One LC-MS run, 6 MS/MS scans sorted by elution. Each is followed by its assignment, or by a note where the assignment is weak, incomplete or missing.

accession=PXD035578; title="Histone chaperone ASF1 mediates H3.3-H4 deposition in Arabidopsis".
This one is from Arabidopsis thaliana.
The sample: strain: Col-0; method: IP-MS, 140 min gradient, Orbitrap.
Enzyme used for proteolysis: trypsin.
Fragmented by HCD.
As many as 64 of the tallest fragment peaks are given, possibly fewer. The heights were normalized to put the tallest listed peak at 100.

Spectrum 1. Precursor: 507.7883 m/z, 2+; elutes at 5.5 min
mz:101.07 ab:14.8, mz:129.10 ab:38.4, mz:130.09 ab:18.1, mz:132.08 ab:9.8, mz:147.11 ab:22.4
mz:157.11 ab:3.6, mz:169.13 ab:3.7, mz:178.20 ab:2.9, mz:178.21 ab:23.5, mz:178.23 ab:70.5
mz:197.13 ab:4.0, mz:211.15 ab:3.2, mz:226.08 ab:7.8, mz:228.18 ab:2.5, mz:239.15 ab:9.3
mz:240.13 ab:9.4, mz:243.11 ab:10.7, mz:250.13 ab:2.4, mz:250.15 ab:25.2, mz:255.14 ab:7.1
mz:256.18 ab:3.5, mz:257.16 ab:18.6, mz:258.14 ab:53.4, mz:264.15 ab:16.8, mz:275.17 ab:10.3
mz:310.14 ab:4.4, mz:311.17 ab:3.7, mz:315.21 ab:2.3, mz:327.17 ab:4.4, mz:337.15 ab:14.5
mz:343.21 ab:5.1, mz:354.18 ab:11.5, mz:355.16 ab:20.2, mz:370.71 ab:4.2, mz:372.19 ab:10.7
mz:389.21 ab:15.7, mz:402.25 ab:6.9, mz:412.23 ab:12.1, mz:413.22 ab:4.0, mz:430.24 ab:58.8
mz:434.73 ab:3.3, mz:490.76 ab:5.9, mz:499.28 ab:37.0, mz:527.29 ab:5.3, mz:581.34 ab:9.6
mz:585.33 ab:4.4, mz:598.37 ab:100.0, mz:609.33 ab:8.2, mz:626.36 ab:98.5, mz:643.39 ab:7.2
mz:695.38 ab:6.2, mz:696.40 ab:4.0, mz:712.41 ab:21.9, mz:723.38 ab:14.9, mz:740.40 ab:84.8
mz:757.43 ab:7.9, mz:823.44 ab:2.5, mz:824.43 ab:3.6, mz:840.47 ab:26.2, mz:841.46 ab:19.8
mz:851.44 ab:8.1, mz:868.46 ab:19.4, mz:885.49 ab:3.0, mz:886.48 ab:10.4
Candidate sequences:
#1 RVSSPVNQK 0.99
Interpreted peaks: 598.37 -> a(6), 626.36 -> b(6), 740.40 -> b(7), 430.24 -> b(4), 258.14 -> y(2)-NH3, 129.10 -> y(1)-H2O, 499.28 -> precursor-NH3++, 840.47 -> a(8), 147.11 -> y(1), 712.41 -> a(7), 868.46 -> b(8), 257.16 -> y(2)-H2O, 130.09 -> y(1)-NH3, 264.15 -> b(5)++, 389.21 -> y(3), 723.38 -> b(7)-NH3, 101.07 -> immonium Q, 412.23 -> b(4)-H2O, 243.11 -> int. NQ, 372.19 -> y(3)-NH3, 275.17 -> y(2), 239.15 -> b(2)-NH3, 609.33 -> b(6)-NH3, 851.44 -> b(8)-NH3, 255.14 -> b(5)-H2O++, 402.25 -> a(4), 527.29 -> b(5), 343.21 -> b(3), 585.33 -> y(5), 370.71 -> b(7)++, 197.13 -> int. PV, 413.22 -> b(4)-NH3, 311.17 -> int. PVN, 169.13 -> int. PV-CO, 256.18 -> b(2), 434.73 -> b(8)++, 228.18 -> a(2), 315.21 -> a(3)

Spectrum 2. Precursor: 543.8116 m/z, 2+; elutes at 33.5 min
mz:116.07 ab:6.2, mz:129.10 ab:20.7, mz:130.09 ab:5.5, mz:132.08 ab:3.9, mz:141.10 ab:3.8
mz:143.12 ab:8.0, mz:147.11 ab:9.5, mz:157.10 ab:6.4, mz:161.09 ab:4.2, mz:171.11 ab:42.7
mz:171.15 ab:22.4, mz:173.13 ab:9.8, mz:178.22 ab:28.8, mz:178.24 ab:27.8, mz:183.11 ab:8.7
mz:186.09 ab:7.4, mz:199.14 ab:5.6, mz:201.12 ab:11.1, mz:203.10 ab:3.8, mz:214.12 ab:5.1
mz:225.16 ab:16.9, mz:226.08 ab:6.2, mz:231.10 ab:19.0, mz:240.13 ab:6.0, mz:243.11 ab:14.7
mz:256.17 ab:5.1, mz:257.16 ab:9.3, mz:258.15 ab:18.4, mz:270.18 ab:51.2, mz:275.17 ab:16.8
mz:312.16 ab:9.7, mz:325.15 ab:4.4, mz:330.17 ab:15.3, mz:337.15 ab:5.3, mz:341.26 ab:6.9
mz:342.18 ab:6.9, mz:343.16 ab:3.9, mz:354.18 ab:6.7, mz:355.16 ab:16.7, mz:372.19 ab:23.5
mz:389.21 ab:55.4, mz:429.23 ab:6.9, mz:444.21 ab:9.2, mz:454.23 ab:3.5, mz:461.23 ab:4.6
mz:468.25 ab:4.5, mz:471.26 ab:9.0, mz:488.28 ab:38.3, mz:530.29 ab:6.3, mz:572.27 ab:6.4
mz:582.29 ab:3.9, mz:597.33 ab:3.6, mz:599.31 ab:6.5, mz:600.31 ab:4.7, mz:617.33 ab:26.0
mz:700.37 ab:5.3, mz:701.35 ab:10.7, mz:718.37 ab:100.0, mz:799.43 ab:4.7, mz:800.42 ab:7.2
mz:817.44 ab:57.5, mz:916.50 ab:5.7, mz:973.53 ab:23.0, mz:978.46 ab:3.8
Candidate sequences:
#1 LGVVTEVNQK 0.99
Interpreted peaks: 718.37 -> y(6), 817.44 -> y(7), 389.21 -> y(3), 270.18 -> b(3), 171.11 -> b(2), 488.28 -> y(4), 617.33 -> y(5), 372.19 -> y(3)-NH3, 973.53 -> y(9), 171.15 -> int. VV-CO, 129.10 -> y(1)-H2O, 231.10 -> int. TE, 258.15 -> y(2)-NH3, 275.17 -> y(2), 330.17 -> int. VTE, 243.11 -> int. NQ, 201.12 -> int. VT, 701.35 -> y(6)-NH3, 173.13 -> int. VT-CO, 312.16 -> int. VTE-H2O, 147.11 -> y(1), 257.16 -> y(2)-H2O, 444.21 -> int. TEVN, 471.26 -> y(4)-NH3, 183.11 -> int. VT-H2O, 143.12 -> a(2), 800.42 -> y(7)-NH3, 342.18 -> int. VNQ, 429.23 -> int. VVTE, 599.31 -> y(5)-H2O, 157.10 -> int. GV, 916.50 -> y(8), 199.14 -> int. VV, 130.09 -> y(1)-NH3, 700.37 -> y(6)-H2O, 214.12 -> int. VN, 256.17 -> int. GVV, 799.43 -> y(7)-H2O, 325.15 -> int. EVN-H2O, 343.16 -> int. EVN, 203.10 -> int. TE-CO

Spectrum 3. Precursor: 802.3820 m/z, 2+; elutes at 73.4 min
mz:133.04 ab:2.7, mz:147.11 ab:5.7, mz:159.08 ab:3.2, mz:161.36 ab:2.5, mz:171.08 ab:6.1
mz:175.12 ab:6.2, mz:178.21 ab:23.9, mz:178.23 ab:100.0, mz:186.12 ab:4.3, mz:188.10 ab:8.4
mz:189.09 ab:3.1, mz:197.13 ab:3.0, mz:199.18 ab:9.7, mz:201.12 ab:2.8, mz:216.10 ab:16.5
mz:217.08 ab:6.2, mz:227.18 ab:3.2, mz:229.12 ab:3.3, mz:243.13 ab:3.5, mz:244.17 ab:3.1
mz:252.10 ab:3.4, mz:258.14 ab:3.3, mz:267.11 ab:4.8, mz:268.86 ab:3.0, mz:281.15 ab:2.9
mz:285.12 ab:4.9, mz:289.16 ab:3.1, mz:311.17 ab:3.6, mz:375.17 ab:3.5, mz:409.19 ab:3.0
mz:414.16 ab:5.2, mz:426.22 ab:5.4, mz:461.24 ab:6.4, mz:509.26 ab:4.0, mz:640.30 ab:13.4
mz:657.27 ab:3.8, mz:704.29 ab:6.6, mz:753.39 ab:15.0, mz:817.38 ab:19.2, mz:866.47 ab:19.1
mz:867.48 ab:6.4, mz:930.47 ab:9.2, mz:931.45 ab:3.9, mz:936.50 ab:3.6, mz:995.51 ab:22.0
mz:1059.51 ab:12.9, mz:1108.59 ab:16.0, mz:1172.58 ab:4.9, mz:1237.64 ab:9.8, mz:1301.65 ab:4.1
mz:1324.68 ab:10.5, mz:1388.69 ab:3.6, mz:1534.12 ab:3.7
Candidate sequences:
#1 NTSELELLMM(ox)HNR 0.55
#2 NTSELELLM(ox)MHNR 0.45
Localization is not certain.
Interpreted peaks (best match): 995.51 -> y(8)-CH4SO, 817.38 -> y(6), 866.47 -> y(7)-CH4SO, 216.10 -> b(2), 1108.59 -> y(9)-CH4SO, 753.39 -> y(6)-CH4SO, 640.30 -> y(5)-CH4SO, 1059.51 -> y(8), 1237.64 -> y(10)-CH4SO, 930.47 -> y(7), 188.10 -> a(2), 704.29 -> y(5), 175.12 -> y(1), 426.22 -> y(3), 414.16 -> b(4)-H2O, 285.12 -> b(3)-H2O, 1172.58 -> y(9), 1301.65 -> y(10), 509.26 -> y(4)-CH4SO, 657.27 -> b(6)-NH3, 1388.69 -> y(11), 289.16 -> y(2), 409.19 -> y(6)++

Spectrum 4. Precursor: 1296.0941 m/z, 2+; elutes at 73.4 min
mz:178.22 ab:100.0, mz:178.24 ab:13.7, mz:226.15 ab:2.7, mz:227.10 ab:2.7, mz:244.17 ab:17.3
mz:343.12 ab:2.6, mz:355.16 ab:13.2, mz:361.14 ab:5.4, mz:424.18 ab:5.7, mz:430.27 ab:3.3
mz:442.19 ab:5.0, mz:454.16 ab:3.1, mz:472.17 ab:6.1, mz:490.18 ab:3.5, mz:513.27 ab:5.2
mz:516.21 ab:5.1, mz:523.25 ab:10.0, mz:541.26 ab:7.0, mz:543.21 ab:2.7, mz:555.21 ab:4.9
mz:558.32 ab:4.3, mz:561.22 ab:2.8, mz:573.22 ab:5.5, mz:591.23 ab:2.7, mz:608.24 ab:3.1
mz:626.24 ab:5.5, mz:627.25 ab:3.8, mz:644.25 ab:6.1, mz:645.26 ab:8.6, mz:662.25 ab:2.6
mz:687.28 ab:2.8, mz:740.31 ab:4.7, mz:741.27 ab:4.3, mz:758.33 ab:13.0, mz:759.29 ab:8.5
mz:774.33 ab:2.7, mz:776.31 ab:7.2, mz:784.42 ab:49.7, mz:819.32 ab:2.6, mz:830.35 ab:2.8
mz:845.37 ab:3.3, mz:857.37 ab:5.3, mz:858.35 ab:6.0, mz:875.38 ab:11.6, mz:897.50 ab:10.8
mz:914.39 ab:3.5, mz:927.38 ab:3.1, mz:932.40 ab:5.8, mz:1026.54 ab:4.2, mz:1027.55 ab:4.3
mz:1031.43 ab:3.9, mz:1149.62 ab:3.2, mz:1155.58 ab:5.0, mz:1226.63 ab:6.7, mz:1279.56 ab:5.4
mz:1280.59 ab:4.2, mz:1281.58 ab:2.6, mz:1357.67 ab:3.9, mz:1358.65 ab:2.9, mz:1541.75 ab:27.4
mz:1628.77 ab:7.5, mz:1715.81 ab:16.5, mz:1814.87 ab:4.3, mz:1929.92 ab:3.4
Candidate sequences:
#1 TSGDETANVSSPSMAEELPEQSVPK at M+1 0.99
Interpreted peaks: 784.42 -> y(7), 1541.75 -> y(14), 244.17 -> y(2), 1715.81 -> y(16), 355.16 -> int. PEQ, 875.38 -> b(9), 897.50 -> y(8), 645.26 -> int. PSMAEE, 759.29 -> b(8)-NH3, 1628.77 -> y(15), 776.31 -> b(8), 541.26 -> int. PEQSV, 1226.63 -> y(11), 472.17 -> b(5)-H2O, 644.25 -> b(7)-H2O, 858.35 -> b(9)-NH3, 573.22 -> b(6)-H2O, 361.14 -> b(4), 857.37 -> b(9)-H2O, 516.21 -> int. PSMAE, 1155.58 -> y(10), 442.19 -> int. PEQS, 1814.87 -> y(17), 558.32 -> y(5), 1026.54 -> y(9), 1031.43 -> b(11)-H2O, 1357.67 -> y(12), 490.18 -> b(5), 430.27 -> y(4), 591.23 -> b(6), 226.15 -> y(2)-H2O, 227.10 -> int. PE, 343.12 -> b(4)-H2O, 662.25 -> b(7)

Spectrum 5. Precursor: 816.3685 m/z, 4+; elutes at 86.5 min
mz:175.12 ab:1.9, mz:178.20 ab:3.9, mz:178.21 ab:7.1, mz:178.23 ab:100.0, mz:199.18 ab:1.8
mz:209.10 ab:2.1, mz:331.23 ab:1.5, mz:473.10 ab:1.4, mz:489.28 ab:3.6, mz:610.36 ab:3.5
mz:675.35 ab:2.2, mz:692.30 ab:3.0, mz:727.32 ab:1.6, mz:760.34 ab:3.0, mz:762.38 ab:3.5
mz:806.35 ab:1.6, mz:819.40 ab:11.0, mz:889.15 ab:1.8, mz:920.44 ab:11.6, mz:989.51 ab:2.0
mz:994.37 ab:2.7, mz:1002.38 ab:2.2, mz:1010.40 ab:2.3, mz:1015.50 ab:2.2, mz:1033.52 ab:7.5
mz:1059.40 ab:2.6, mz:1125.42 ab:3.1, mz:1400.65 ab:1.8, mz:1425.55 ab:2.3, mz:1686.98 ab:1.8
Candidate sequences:
#1 AHDADLHC(triox)VDWNPHDDNLILTGSADNTVR 0.40
Interpreted peaks: 920.44 -> y(9), 819.40 -> y(8), 1033.52 -> y(10), 489.28 -> y(4), 762.38 -> y(7), 1125.42 -> b(10), 692.30 -> int. PHDDNL, 760.34 -> b(7), 1425.55 -> b(12), 1010.40 -> b(9), 1002.38 -> b(17)++, 1015.50 -> y(10)-H2O, 675.35 -> y(6), 209.10 -> b(2), 175.12 -> y(1)

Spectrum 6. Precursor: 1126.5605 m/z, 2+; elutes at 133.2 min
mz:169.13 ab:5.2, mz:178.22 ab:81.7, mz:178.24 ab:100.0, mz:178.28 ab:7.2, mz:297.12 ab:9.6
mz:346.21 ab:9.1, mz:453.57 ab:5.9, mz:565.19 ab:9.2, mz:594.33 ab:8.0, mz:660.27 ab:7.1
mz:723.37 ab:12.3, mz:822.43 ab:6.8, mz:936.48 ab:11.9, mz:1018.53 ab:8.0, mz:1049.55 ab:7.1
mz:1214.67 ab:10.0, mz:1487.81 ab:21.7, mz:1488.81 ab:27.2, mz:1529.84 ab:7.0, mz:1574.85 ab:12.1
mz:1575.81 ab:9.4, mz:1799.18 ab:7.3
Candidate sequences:
#1 ASM(ox)GSDLSPLDLINVQ(deam)TFAQK 0.85
Interpreted peaks: 1488.81 -> y(13) iso1, 1487.81 -> y(13), 723.37 -> y(6), 1574.85 -> y(14), 936.48 -> y(8), 565.19 -> b(6), 346.21 -> y(3), 594.33 -> y(5), 660.27 -> b(7)-H2O, 1049.55 -> y(9), 822.43 -> y(7)